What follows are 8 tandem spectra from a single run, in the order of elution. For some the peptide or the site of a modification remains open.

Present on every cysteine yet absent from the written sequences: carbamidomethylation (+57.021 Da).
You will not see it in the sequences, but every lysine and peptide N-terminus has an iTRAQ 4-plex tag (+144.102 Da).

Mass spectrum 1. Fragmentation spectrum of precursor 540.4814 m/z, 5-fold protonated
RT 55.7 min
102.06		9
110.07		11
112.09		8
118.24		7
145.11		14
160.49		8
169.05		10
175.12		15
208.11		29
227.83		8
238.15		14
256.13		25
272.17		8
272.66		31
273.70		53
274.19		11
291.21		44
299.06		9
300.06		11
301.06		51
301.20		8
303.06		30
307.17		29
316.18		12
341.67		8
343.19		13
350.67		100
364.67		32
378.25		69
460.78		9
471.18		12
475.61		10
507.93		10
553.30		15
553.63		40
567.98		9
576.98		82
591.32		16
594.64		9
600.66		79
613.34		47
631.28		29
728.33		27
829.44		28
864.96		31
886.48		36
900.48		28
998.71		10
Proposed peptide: TAAKGEATAERPGEAAVASS(ph)PSK
Posterior probability: 0.85
Competing matches: TAAKGEATAERPGEAAVAS(ph)SPSK - 0.05
Chemical formula: C102[13C]9H189N31[15N]3O41P
Share of listed intensity explained: 39%
Measured neutral mass: 2697.371 Da
Annotated peaks under the best match:
102.06		9 "E immonium"
110.07		11 "n/a"
112.09		8 "R-NH3 immonium"
118.24		7 "n/a"
145.11		14 "intact tag"
160.49		8 "n/a"
169.05		10 "n/a"
175.12		15 "n/a"
208.11		29 "n/a"
227.83		8 "n/a"
238.15		14 "y3 2+"
256.13		25 "n/a"
272.17		8 "n/a"
272.66		31 "y4-H3PO4 2+"
273.70		53 "n/a"
274.19		11 "y1-NH3"
291.21		44 "y1"
299.06		9 "n/a"
300.06		11 "n/a"
301.06		51 "n/a"
301.20		8 "n/a"
303.06		30 "n/a"
307.17		29 "n/a"
316.18		12 "y5-H3PO4 2+"
341.67		8 "n/a"
343.19		13 "n/a"
350.67		100 "n/a"
364.67		32 "n/a"
378.25		69 "y2"
460.78		9 "n/a"
471.18		12 "n/a"
475.61		10 "n/a"
507.93		10 "n/a"
553.30		15 "b14 3+"
553.63		40 "n/a"
567.98		9 "n/a"
576.98		82 "b15 3+"
591.32		16 "n/a"
594.64		9 "n/a"
600.66		79 "b16 3+"
613.34		47 "n/a"
631.28		29 "n/a"
728.33		27 "n/a"
829.44		28 "b14 2+"
864.96		31 "b15 2+"
886.48		36 "n/a"
900.48		28 "b16 2+"
998.71		10 "n/a"

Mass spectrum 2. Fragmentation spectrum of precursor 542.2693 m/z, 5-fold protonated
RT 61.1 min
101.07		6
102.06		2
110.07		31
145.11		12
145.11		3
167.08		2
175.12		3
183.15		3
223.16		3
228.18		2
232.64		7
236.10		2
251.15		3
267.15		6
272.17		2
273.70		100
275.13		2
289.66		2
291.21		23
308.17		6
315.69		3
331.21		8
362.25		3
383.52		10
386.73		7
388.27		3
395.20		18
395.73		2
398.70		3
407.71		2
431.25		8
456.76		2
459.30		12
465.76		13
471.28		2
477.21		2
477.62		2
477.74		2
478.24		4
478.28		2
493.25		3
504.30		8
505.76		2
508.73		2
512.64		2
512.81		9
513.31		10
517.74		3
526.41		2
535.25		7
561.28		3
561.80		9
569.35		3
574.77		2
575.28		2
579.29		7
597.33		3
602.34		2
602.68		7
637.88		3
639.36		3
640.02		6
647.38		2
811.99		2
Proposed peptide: YSPSQNS(ph)PIHHIPSRRS(ph)PAK
Posterior probability: 0.65
Competing matches: YSPSQNS(ph)PIHHIPS(ph)RRSPAK - 0.15
Measured neutral mass: 2706.310 Da
Annotated peaks under the best match:
101.07		6 "Q immonium"
102.06		2 "n/a"
110.07		31 "H immonium"
145.11		12 "intact tag"
145.11		3 "n/a"
167.08		2 "n/a"
175.12		3 "n/a"
183.15		3 "n/a"
223.16		3 "n/a"
228.18		2 "n/a"
232.64		7 "n/a"
236.10		2 "n/a"
251.15		3 "n/a"
267.15		6 "n/a"
272.17		2 "n/a"
273.70		100 "n/a"
275.13		2 "n/a"
289.66		2 "n/a"
291.21		23 "y1"
308.17		6 "b1"
315.69		3 "n/a"
331.21		8 "n/a"
362.25		3 "y2"
383.52		10 "n/a"
386.73		7 "n/a"
388.27		3 "n/a"
395.20		18 "b2"
395.73		2 "n/a"
398.70		3 "n/a"
407.71		2 "n/a"
431.25		8 "n/a"
456.76		2 "n/a"
459.30		12 "y3"
465.76		13 "n/a"
471.28		2 "n/a"
477.21		2 "n/a"
477.62		2 "n/a"
477.74		2 "n/a"
478.24		4 "n/a"
478.28		2 "n/a"
493.25		3 "n/a"
504.30		8 "n/a"
505.76		2 "n/a"
508.73		2 "n/a"
512.64		2 "n/a"
512.81		9 "y8-H3PO4 2+"
513.31		10 "y8-H3PO4 2+ M+1"
517.74		3 "n/a"
526.41		2 "n/a"
535.25		7 "n/a"
561.28		3 "b4-H2O"
561.80		9 "y8 2+"
569.35		3 "y9-H3PO4 2+"
574.77		2 "n/a"
575.28		2 "n/a"
579.29		7 "b4"
597.33		3 "n/a"
602.34		2 "n/a"
602.68		7 "n/a"
637.88		3 "y10-H3PO4 2+"
639.36		3 "n/a"
640.02		6 "n/a"
647.38		2 "n/a"
811.99		2 "n/a"

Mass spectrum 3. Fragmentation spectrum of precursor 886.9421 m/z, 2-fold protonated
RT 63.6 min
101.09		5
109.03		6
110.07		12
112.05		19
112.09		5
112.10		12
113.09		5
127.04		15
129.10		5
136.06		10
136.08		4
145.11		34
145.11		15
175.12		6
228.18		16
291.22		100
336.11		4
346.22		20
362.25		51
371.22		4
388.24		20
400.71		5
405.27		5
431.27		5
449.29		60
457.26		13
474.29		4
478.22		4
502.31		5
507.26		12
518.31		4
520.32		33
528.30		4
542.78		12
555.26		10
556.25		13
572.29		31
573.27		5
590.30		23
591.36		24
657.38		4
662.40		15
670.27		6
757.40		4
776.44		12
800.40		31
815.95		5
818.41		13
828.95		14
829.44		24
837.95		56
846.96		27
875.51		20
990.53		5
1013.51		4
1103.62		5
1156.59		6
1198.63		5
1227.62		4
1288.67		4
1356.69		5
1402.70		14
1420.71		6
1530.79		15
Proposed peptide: SRS(ph)DIDVNAAASAK
Posterior probability: 0.95
Competing matches: nothing close
Chemical formula: C64[13C]6H122N21[15N]2O28P
Share of listed intensity explained: 61%
Measured neutral mass: 1771.870 Da
Annotated peaks:
101.09		5 "n/a"
109.03		6 "n/a"
110.07		12 "n/a"
112.05		19 "n/a"
112.09		5 "R-NH3 immonium"
112.10		12 "n/a"
113.09		5 "n/a"
127.04		15 "n/a"
129.10		5 "n/a"
136.06		10 "n/a"
136.08		4 "n/a"
145.11		34 "intact tag"
145.11		15 "n/a"
175.12		6 "n/a"
228.18		16 "n/a"
291.22		100 "y1"
336.11		4 "n/a"
346.22		20 "n/a"
362.25		51 "y2"
371.22		4 "b2-NH3"
388.24		20 "b2"
400.71		5 "n/a"
405.27		5 "n/a"
431.27		5 "y3-H2O"
449.29		60 "y3"
457.26		13 "b3-H3PO4"
474.29		4 "n/a"
478.22		4 "n/a"
502.31		5 "y4-H2O"
507.26		12 "b8-H3PO4 2+"
518.31		4 "n/a"
520.32		33 "y4"
528.30		4 "n/a"
542.78		12 "b9-H3PO4 2+"
555.26		10 "n/a"
556.25		13 "b8 2+"
572.29		31 "b4-H3PO4"
573.27		5 "n/a"
590.30		23 "n/a"
591.36		24 "y5"
657.38		4 "n/a"
662.40		15 "y6"
670.27		6 "b4"
757.40		4 "n/a"
776.44		12 "y7"
800.40		31 "b6-H3PO4"
815.95		5 "n/a"
818.41		13 "n/a"
828.95		14 "n/a"
829.44		24 "n/a"
837.95		56 "precursor-H3PO4 2+"
846.96		27 "n/a"
875.51		20 "y8"
990.53		5 "n/a"
1013.51		4 "b8-H3PO4"
1103.62		5 "y10"
1156.59		6 "n/a"
1198.63		5 "n/a"
1227.62		4 "n/a"
1288.67		4 "n/a"
1356.69		5 "n/a"
1402.70		14 "n/a"
1420.71		6 "n/a"
1530.79		15 "n/a"

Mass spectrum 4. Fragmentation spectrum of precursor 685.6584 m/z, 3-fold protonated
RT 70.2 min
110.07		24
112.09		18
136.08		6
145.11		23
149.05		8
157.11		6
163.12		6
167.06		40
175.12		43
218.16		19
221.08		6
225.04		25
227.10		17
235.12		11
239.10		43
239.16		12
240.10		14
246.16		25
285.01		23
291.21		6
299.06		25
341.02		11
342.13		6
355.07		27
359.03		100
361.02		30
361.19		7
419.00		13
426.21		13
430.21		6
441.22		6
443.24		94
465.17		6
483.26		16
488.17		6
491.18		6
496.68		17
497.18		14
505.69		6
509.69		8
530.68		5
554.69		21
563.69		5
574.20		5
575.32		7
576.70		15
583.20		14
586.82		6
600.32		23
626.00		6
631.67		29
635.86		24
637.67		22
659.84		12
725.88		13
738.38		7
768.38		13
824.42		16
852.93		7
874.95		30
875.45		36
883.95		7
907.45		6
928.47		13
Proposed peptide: TLSEYARPHVM(ox)S(ph)PGNR
Posterior probability: 0.90
Competing matches: nothing close
Chemical formula: C81[13C]3H136N26[15N]O29PS
Share of listed intensity explained: 29%
Measured neutral mass: 2053.953 Da
Annotated peaks:
110.07		24 "H immonium"
112.09		18 "R-NH3 immonium"
136.08		6 "Y immonium"
145.11		23 "intact tag"
149.05		8 "n/a"
157.11		6 "y1-H2O"
163.12		6 "n/a"
167.06		40 "n/a"
175.12		43 "y1"
218.16		19 "a1"
221.08		6 "n/a"
225.04		25 "n/a"
227.10		17 "n/a"
235.12		11 "n/a"
239.10		43 "n/a"
239.16		12 "n/a"
240.10		14 "n/a"
246.16		25 "b1"
285.01		23 "n/a"
291.21		6 "n/a"
299.06		25 "n/a"
341.02		11 "n/a"
342.13		6 "n/a"
355.07		27 "n/a"
359.03		100 "n/a"
361.02		30 "n/a"
361.19		7 "n/a"
419.00		13 "n/a"
426.21		13 "y4-NH3"
430.21		6 "n/a"
441.22		6 "n/a"
443.24		94 "y4"
465.17		6 "n/a"
483.26		16 "b7 2+"
488.17		6 "n/a"
491.18		6 "n/a"
496.68		17 "n/a"
497.18		14 "n/a"
505.69		6 "n/a"
509.69		8 "n/a"
530.68		5 "n/a"
554.69		21 "n/a"
563.69		5 "n/a"
574.20		5 "n/a"
575.32		7 "b4"
576.70		15 "n/a"
583.20		14 "n/a"
586.82		6 "n/a"
600.32		23 "b9 2+"
626.00		6 "n/a"
631.67		29 "n/a"
635.86		24 "n/a"
637.67		22 "n/a"
659.84		12 "n/a"
725.88		13 "n/a"
738.38		7 "b5"
768.38		13 "n/a"
824.42		16 "n/a"
852.93		7 "n/a"
874.95		30 "n/a"
875.45		36 "n/a"
883.95		7 "n/a"
907.45		6 "n/a"
928.47		13 "n/a"

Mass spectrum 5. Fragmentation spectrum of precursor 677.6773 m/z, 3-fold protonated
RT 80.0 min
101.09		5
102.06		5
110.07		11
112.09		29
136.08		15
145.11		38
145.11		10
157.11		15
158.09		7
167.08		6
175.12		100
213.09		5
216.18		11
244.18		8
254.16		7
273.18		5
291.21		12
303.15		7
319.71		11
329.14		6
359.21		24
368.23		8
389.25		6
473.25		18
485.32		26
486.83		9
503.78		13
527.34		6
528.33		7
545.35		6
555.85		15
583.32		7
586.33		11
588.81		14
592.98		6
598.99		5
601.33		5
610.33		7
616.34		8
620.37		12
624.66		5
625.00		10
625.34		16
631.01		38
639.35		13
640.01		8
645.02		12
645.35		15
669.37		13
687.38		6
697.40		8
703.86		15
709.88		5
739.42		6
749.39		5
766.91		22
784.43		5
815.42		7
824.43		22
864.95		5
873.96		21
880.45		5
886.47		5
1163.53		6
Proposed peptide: VDNLTYRTS(ph)PDTLRR
Posterior probability: 0.90
Competing matches: VDNLTYRT(ph)SPDTLRR - 0.05
Chemical formula: C80[13C]3H140N26[15N]O30P
Share of listed intensity explained: 48%
Measured neutral mass: 2030.010 Da
Annotated peaks under the best match:
101.09		5 "n/a"
102.06		5 "n/a"
110.07		11 "n/a"
112.09		29 "R-NH3 immonium"
136.08		15 "Y immonium"
145.11		38 "intact tag"
145.11		10 "n/a"
157.11		15 "y1-H2O"
158.09		7 "y1-NH3"
167.08		6 "n/a"
175.12		100 "y1"
213.09		5 "n/a"
216.18		11 "a1"
244.18		8 "b1"
254.16		7 "n/a"
273.18		5 "y4 2+"
291.21		12 "n/a"
303.15		7 "n/a"
319.71		11 "n/a"
329.14		6 "n/a"
359.21		24 "b2"
368.23		8 "n/a"
389.25		6 "n/a"
473.25		18 "b3"
485.32		26 "n/a"
486.83		9 "n/a"
503.78		13 "b7 2+"
527.34		6 "y4-H2O"
528.33		7 "y4-NH3"
545.35		6 "y4"
555.85		15 "n/a"
583.32		7 "internal PDTLR"
586.33		11 "b4"
588.81		14 "b9-H3PO4 2+"
592.98		6 "n/a"
598.99		5 "n/a"
601.33		5 "n/a"
610.33		7 "n/a"
616.34		8 "n/a"
620.37		12 "n/a"
624.66		5 "n/a"
625.00		10 "n/a"
625.34		16 "n/a"
631.01		38 "n/a"
639.35		13 "n/a"
640.01		8 "n/a"
645.02		12 "precursor-H3PO4 3+"
645.35		15 "precursor-H3PO4 3+ M+1"
669.37		13 "b5-H2O"
687.38		6 "b5"
697.40		8 "n/a"
703.86		15 "n/a"
709.88		5 "n/a"
739.42		6 "y6-H2O"
749.39		5 "n/a"
766.91		22 "n/a"
784.43		5 "n/a"
815.42		7 "n/a"
824.43		22 "n/a"
864.95		5 "n/a"
873.96		21 "n/a"
880.45		5 "n/a"
886.47		5 "n/a"
1163.53		6 "n/a"

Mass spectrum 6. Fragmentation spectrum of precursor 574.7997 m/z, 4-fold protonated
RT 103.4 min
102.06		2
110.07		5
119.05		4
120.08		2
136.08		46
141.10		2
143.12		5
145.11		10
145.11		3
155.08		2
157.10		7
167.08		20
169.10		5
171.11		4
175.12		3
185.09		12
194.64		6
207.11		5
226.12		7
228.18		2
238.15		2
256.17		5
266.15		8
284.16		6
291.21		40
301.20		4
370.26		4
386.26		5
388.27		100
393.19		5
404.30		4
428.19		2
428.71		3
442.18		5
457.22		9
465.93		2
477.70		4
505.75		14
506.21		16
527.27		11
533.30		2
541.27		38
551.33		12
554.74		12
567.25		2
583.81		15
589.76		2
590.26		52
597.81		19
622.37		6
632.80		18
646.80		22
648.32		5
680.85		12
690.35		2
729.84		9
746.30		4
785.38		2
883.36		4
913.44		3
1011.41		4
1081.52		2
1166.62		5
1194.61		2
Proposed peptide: RYS(ph)DHAGPAIPSVVAYPK
Posterior probability: 0.99
Competing matches: nothing close
Chemical formula: C96[13C]6H159N26[15N]2O30P
Share of listed intensity explained: 83%
Measured neutral mass: 2295.170 Da
Annotated peaks:
102.06		2 "n/a"
110.07		5 "H immonium"
119.05		4 "n/a"
120.08		2 "n/a"
136.08		46 "Y immonium"
141.10		2 "internal PA-CO"
143.12		5 "internal VA-CO"
145.11		10 "intact tag"
145.11		3 "n/a"
155.08		2 "internal GP"
157.10		7 "internal PS-CO"
167.08		20 "internal PS-H2O"
169.10		5 "internal PA"
171.11		4 "internal VA"
175.12		3 "n/a"
185.09		12 "internal PS"
194.64		6 "y2 2+"
207.11		5 "n/a"
226.12		7 "internal AGP"
228.18		2 "n/a"
238.15		2 "n/a"
256.17		5 "n/a"
266.15		8 "internal PSV-H2O"
284.16		6 "internal PSV"
291.21		40 "y1"
301.20		4 "n/a"
370.26		4 "y2-H2O"
386.26		5 "n/a"
388.27		100 "y2"
393.19		5 "b5-H3PO4 2+"
404.30		4 "n/a"
428.19		2 "n/a"
428.71		3 "b6-H3PO4 2+"
442.18		5 "b5 2+"
457.22		9 "b7-H3PO4 2+"
465.93		2 "n/a"
477.70		4 "b6 2+"
505.75		14 "b8-H3PO4 2+"
506.21		16 "b7 2+"
527.27		11 "n/a"
533.30		2 "b3-H3PO4"
541.27		38 "b9-H3PO4 2+"
551.33		12 "y3"
554.74		12 "b8 2+"
567.25		2 "n/a"
583.81		15 "n/a"
589.76		2 "n/a"
590.26		52 "b9 2+"
597.81		19 "b10-H3PO4 2+"
622.37		6 "y4"
632.80		18 "n/a"
646.80		22 "b10 2+"
648.32		5 "b4-H3PO4"
680.85		12 "n/a"
690.35		2 "n/a"
729.84		9 "b12-H2O 2+"
746.30		4 "b4"
785.38		2 "b5-H3PO4"
883.36		4 "b5"
913.44		3 "b7-H3PO4"
1011.41		4 "b7"
1081.52		2 "b9-H3PO4"
1166.62		5 "n/a"
1194.61		2 "b10-H3PO4"

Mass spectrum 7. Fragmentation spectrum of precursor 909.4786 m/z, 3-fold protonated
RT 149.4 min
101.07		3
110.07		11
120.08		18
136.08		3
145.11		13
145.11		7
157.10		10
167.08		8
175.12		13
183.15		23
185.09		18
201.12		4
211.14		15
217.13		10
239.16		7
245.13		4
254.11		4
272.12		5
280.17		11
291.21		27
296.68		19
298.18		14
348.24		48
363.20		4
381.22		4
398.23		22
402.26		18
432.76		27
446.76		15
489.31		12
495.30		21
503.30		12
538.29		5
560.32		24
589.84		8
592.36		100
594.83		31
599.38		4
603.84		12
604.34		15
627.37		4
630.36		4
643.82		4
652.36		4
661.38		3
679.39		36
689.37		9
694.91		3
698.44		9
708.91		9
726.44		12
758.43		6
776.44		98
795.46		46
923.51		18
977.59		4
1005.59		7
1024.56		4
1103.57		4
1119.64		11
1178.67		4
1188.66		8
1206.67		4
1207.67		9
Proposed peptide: TRPGAVS(ph)PLNSPLSTTFPSPFGK
Posterior probability: 0.99
Competing matches: nothing close
Chemical formula: C115[13C]6H193N30[15N]2O37P
Share of listed intensity explained: 80%
Measured neutral mass: 2725.414 Da
Annotated peaks:
101.07		3 "n/a"
110.07		11 "n/a"
120.08		18 "F immonium"
136.08		3 "n/a"
145.11		13 "intact tag"
145.11		7 "n/a"
157.10		10 "internal SP-CO"
167.08		8 "internal SP-H2O"
175.12		13 "n/a"
183.15		23 "internal PL-CO"
185.09		18 "internal SP"
201.12		4 "internal LS"
211.14		15 "internal PL"
217.13		10 "internal FP-CO"
239.16		7 "n/a"
245.13		4 "internal FP"
254.11		4 "n/a"
272.12		5 "n/a"
280.17		11 "internal SPL-H2O"
291.21		27 "y1"
296.68		19 "y4 2+"
298.18		14 "internal SPL"
348.24		48 "y2"
363.20		4 "n/a"
381.22		4 "n/a"
398.23		22 "b7-H3PO4 2+"
402.26		18 "b2"
432.76		27 "n/a"
446.76		15 "b8-H3PO4 2+"
489.31		12 "n/a"
495.30		21 "y3"
503.30		12 "b9-H3PO4 2+"
538.29		5 "n/a"
560.32		24 "b10-H3PO4 2+"
589.84		8 "n/a"
592.36		100 "y4"
594.83		31 "n/a"
599.38		4 "a5"
603.84		12 "b11-H3PO4 2+"
604.34		15 "b11-H3PO4 2+ M+1"
627.37		4 "b5"
630.36		4 "n/a"
643.82		4 "b11-H2O 2+"
652.36		4 "b12-H3PO4 2+"
661.38		3 "y5-H2O"
679.39		36 "y5"
689.37		9 "n/a"
694.91		3 "n/a"
698.44		9 "a6"
708.91		9 "b13-H3PO4 2+"
726.44		12 "b6"
758.43		6 "y6-H2O"
776.44		98 "y6"
795.46		46 "b7-H3PO4"
923.51		18 "y7"
977.59		4 "n/a"
1005.59		7 "b9-H3PO4"
1024.56		4 "y8"
1103.57		4 "b9"
1119.64		11 "b10-H3PO4"
1178.67		4 "n/a"
1188.66		8 "n/a"
1206.67		4 "b11-H3PO4"
1207.67		9 "n/a"

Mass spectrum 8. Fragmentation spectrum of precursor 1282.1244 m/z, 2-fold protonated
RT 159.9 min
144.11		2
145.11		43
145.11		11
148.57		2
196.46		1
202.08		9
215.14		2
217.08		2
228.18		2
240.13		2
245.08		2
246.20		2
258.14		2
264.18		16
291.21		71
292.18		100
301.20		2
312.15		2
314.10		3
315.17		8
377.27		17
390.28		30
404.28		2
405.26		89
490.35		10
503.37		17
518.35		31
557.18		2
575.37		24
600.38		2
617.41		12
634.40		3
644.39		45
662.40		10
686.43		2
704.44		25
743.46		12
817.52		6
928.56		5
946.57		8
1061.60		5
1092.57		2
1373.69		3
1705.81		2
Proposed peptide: FIIGSVSEDNS(ph)EDEISNLVK
Posterior probability: 0.95
Competing matches: nothing close
Chemical formula: C102[13C]6H176N25[15N]2O42P
Share of listed intensity explained: 94%
Measured neutral mass: 2562.234 Da
Annotated peaks:
144.11		2 "n/a"
145.11		43 "intact tag"
145.11		11 "n/a"
148.57		2 "n/a"
196.46		1 "n/a"
202.08		9 "internal SN"
215.14		2 "n/a"
217.08		2 "internal SE"
228.18		2 "n/a"
240.13		2 "internal IGS-H2O"
245.08		2 "internal ED"
246.20		2 "n/a"
258.14		2 "internal IGS"
264.18		16 "a1"
291.21		71 "y1"
292.18		100 "b1"
301.20		2 "n/a"
312.15		2 "n/a"
314.10		3 "n/a"
315.17		8 "internal ISN"
377.27		17 "a2"
390.28		30 "y2"
404.28		2 "n/a"
405.26		89 "b2"
490.35		10 "a3"
503.37		17 "y3"
518.35		31 "b3"
557.18		2 "n/a"
575.37		24 "b4"
600.38		2 "y4-NH3"
617.41		12 "y4"
634.40		3 "a5"
644.39		45 "b5-H2O"
662.40		10 "b5"
686.43		2 "y5-H2O"
704.44		25 "y5"
743.46		12 "b6-H2O"
817.52		6 "y6"
928.56		5 "y7-H2O"
946.57		8 "y7"
1061.60		5 "y8"
1092.57		2 "b9"
1373.69		3 "n/a"
1705.81		2 "n/a"

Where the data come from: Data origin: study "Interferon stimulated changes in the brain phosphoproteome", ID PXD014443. Source organism: Mus musculus. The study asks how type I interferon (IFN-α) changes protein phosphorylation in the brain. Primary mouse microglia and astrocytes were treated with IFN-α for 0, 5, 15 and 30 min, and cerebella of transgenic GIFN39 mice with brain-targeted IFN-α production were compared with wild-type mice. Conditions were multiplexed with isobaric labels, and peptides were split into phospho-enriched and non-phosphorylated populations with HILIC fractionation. Recorded for this sample: material: primary astrocytes; extract: singly phosphorylated peptides; fraction: 2. The proteins were cleaved with trypsin. MS/MS acquired on Q Exactive.